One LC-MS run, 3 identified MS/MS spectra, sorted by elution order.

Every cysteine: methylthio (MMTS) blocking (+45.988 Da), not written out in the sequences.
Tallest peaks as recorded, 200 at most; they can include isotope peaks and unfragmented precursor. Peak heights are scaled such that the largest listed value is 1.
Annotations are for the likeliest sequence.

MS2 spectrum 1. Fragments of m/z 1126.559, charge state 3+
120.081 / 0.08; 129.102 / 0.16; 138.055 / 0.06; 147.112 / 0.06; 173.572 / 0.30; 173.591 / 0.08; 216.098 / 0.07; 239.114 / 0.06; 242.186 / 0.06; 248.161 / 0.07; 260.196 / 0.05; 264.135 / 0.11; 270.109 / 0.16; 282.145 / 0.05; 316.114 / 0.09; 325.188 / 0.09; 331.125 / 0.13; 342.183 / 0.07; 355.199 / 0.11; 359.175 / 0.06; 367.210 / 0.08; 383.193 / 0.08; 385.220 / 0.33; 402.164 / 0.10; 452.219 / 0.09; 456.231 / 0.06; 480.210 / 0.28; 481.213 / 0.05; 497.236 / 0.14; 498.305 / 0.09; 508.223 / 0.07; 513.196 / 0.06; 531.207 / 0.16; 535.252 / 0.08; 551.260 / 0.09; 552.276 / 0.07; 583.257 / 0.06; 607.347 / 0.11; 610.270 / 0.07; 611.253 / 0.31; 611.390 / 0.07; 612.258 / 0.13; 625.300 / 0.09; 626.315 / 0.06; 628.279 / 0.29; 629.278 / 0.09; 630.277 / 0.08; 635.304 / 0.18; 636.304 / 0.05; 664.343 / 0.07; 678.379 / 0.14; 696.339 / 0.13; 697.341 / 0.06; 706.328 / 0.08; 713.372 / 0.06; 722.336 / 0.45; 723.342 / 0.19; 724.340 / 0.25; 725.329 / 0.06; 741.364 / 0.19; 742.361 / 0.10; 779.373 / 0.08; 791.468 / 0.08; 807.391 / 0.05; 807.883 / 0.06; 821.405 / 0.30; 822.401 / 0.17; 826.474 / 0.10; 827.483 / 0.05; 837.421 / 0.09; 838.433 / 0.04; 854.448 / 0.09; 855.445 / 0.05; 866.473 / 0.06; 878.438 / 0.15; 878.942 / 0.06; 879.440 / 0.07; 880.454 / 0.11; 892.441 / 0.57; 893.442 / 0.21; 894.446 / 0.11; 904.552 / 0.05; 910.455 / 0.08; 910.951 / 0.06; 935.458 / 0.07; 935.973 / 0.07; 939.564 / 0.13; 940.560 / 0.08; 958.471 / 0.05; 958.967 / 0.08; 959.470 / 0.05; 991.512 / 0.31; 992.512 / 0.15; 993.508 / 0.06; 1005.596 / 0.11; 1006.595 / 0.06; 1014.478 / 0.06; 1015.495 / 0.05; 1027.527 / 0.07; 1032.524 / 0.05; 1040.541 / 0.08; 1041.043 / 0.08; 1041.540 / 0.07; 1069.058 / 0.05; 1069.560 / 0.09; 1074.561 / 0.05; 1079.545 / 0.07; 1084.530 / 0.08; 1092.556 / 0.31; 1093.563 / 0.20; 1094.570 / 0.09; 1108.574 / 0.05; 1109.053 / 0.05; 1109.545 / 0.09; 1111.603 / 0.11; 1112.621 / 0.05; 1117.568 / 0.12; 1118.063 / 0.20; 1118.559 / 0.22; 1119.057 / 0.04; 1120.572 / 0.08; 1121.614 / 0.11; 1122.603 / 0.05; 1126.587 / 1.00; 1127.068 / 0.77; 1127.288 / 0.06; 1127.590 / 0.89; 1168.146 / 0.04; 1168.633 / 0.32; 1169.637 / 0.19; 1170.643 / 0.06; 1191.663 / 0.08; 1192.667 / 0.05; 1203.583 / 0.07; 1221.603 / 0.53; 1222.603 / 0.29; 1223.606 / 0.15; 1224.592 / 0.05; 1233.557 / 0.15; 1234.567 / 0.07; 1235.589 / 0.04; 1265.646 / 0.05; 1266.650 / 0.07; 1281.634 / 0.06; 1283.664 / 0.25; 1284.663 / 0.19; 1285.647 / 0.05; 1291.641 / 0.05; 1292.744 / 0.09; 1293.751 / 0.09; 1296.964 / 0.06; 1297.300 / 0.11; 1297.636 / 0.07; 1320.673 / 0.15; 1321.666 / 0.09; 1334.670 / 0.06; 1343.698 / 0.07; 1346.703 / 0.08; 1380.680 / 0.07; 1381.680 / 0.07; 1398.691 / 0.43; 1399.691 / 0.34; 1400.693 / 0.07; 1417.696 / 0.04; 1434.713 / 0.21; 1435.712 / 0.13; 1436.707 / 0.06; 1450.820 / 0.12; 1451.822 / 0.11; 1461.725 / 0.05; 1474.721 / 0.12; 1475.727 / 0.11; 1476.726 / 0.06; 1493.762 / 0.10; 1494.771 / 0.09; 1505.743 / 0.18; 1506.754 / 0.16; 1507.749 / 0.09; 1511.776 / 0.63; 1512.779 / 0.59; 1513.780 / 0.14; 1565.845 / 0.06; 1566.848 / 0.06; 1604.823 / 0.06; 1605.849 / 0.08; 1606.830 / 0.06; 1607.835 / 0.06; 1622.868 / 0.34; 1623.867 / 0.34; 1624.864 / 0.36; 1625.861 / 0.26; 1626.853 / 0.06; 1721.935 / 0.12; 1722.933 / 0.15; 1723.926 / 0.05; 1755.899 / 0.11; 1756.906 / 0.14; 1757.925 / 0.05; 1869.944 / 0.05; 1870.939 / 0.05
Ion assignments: Imm-F = 120.08, b2 = 242.19, internal PPF = 342.18, internal AVSP = 355.20, internal PADV = 383.19, internal PPFPAD = 625.30, y5 = 635.30, y5 isotope = 636.30, y6 = 722.34, y6 isotope = 723.34, y7 = 821.41, y7 isotope = 822.40, b8 = 866.47, b17-H2O++ = 878.44, b17-H2O++ isotope = 878.94, b17-H2O++ 2nd isotope = 879.44, y8 = 892.44, y8 isotope = 893.44, y8 2nd isotope = 894.45, y9 = 991.51, y9 isotope = 992.51, y9 2nd isotope = 993.51, y10 = 1092.56, y10 isotope = 1093.56, y10 2nd isotope = 1094.57, precursor-H2O+++ = 1120.57, y11-H2O = 1203.58, y11 = 1221.60, y11 isotope = 1222.60, y11 2nd isotope = 1223.61, y12 = 1320.67, y12 isotope = 1321.67, y13-NH3 = 1417.70, y13 = 1434.71, y13 isotope = 1435.71, y13 2nd isotope = 1436.71, b14 = 1474.72, b14 isotope = 1475.73, b14 2nd isotope = 1476.73, y14 = 1505.74, y14 isotope = 1506.75, y14 2nd isotope = 1507.75, y15 = 1604.82
Candidate sequences:
1. LKPPFPADVGVFGCPTTVANVETVAVSPTICR - 0.90
PTMs: only the fixed ones | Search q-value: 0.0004 | Taxon: Mus musculus

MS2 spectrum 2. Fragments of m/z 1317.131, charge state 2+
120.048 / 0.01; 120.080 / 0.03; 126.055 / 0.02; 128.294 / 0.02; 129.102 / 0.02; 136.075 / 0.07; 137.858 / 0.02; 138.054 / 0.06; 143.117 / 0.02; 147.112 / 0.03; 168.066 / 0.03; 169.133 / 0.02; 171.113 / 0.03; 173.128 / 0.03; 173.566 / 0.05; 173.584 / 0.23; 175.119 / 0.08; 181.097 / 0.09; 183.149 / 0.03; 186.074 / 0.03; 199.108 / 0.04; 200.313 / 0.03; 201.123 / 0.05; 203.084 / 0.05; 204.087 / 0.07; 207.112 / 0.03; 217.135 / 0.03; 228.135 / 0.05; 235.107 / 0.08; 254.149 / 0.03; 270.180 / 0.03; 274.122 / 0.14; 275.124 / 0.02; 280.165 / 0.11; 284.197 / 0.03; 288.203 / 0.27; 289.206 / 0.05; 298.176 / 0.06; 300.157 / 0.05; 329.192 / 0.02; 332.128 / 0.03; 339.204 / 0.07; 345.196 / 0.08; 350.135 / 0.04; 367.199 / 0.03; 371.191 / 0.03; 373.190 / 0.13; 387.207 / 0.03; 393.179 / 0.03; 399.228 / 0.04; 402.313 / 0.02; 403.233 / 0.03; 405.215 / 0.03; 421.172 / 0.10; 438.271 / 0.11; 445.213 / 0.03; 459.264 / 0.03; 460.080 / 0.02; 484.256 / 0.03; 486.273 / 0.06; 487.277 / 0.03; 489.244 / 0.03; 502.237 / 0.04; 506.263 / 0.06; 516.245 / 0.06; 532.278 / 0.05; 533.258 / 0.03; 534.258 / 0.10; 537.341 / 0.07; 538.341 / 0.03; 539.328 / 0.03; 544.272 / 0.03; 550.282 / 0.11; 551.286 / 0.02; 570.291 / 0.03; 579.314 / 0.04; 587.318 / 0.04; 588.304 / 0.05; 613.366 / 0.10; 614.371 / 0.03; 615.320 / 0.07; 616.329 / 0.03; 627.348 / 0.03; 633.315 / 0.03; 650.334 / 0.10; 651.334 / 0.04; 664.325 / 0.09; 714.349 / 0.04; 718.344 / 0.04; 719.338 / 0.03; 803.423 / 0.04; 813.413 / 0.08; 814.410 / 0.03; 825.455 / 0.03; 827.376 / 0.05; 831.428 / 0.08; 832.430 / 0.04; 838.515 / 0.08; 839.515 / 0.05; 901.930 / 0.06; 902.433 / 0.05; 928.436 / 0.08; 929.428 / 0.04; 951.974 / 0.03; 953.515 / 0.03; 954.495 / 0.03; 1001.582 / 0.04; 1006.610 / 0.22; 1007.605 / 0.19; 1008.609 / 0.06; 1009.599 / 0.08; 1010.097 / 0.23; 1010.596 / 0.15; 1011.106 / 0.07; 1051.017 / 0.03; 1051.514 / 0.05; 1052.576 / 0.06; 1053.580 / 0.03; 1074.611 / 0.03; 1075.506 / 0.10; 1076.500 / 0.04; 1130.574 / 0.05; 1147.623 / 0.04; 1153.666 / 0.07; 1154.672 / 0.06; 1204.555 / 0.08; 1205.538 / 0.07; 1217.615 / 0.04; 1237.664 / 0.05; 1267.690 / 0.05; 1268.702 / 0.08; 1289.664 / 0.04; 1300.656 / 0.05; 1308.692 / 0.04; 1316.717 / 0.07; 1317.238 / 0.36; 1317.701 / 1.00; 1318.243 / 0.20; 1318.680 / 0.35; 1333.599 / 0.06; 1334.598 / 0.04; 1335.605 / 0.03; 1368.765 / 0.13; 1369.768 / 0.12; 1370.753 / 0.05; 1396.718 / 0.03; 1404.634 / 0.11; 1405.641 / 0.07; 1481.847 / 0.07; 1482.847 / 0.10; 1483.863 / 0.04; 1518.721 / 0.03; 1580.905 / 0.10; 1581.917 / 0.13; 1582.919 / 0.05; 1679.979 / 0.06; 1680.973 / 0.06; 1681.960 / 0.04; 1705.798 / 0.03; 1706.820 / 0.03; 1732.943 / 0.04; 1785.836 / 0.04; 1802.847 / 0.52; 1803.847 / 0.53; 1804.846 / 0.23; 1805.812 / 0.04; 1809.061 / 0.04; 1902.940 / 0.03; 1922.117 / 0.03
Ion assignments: Imm-F = 120.08, Imm-Y = 136.08, y1 = 175.12, a2 = 207.11, b2 = 235.11, internal PTV-H2O = 280.17, internal PTV = 298.18, internal IGE = 300.16, internal AIGE = 371.19, b4-H2O = 387.21, internal PSTL = 399.23, b4 = 405.22, a5 = 506.26, b5-H2O = 516.25, y4-NH3 = 533.26, b5 = 534.26, y4 = 550.28, y4 isotope = 551.29, y5 = 664.33, b7-H2O = 714.35, b8-H2O = 813.41, b8-H2O isotope = 814.41, b8 = 831.43, b8 isotope = 832.43, y15++ = 901.93, y15++ isotope = 902.43, y7 = 928.44, y8 = 1075.51, y8 isotope = 1076.50, y9 = 1204.56, y10 = 1333.60, y10 isotope = 1334.60, y10 2nd isotope = 1335.61, y11 = 1404.63, y11 isotope = 1405.64, y14 = 1705.80, y15-NH3 = 1785.84, y15 = 1802.85, y15 isotope = 1803.85, y15 2nd isotope = 1804.85
Candidate sequences:
1. YAIGEPTVPSTLAEEFTYNPFMR - 0.99
PTMs: none | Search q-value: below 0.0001 | Taxon: Mus musculus
Likely also present: AMAVLEPLQVVITNFPAPKPLDIR [z=2] - b2 = 203.08, b3 = 274.12, y2 = 288.20, b4 = 373.19, y3 = 403.23, b5 = 486.27, y5 = 613.37, b6 = 615.32, b8 = 825.46, y7 = 838.52, b9 = 953.52, y9 = 1006.61, y12 = 1368.77, y13 = 1481.85, y15 = 1679.98

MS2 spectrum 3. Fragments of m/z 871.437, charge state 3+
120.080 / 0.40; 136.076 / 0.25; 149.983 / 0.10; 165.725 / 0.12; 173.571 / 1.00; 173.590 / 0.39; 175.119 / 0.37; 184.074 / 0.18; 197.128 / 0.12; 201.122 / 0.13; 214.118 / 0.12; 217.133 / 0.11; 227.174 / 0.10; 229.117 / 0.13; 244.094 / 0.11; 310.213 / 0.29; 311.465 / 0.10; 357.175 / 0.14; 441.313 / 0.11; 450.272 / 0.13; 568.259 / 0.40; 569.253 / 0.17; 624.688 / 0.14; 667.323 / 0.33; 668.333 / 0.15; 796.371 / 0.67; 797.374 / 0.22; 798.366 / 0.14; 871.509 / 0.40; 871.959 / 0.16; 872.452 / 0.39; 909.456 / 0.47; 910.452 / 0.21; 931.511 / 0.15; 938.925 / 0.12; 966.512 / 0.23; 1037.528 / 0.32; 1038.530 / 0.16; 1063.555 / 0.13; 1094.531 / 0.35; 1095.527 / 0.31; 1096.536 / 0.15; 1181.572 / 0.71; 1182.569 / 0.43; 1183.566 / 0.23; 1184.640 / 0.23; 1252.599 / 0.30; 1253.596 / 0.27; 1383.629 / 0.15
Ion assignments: Imm-F = 120.08, y1 = 175.12, b2-H2O = 197.13, b3-H2O = 310.21, b4 = 441.31, y4 = 568.26, y5 = 667.32, y6 = 796.37, y6 isotope = 797.37, y7 = 909.46, y8 = 1037.53, y8 isotope = 1038.53, y9 = 1094.53, y9 isotope = 1095.53, y9 2nd isotope = 1096.54, y10 = 1181.57, y10 isotope = 1182.57, y10 2nd isotope = 1183.57, y11 = 1252.60, y11 isotope = 1253.60, y12 = 1383.63
Candidate sequences:
1. LTLLSAQSLGASSMASGQIEVFMDR - 0.90
PTMs: none | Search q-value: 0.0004 | Taxon: Mus musculus

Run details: The sample originates from Mus musculus. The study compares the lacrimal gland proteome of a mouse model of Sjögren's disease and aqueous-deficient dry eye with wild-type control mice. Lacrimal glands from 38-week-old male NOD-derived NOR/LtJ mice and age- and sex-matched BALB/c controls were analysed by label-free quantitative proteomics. Lacrimal glands lysed in 8 M urea buffer, sonicated; 200 µg protein digested with trypsin/Lys-C on S-Trap; nanoLC (C18, 120 min gradient) on Orbitrap Fusion, DDA top-20 HCD, label-free quantitation. Sample details: material: lacrimal gland; strain: BALB/c; health: healthy control; time: 38 weeks of age; extract: urea lysate, S-Trap tryptic digest. Digested with trypsin. Run on Orbitrap Fusion ETD, fragmented with HCD.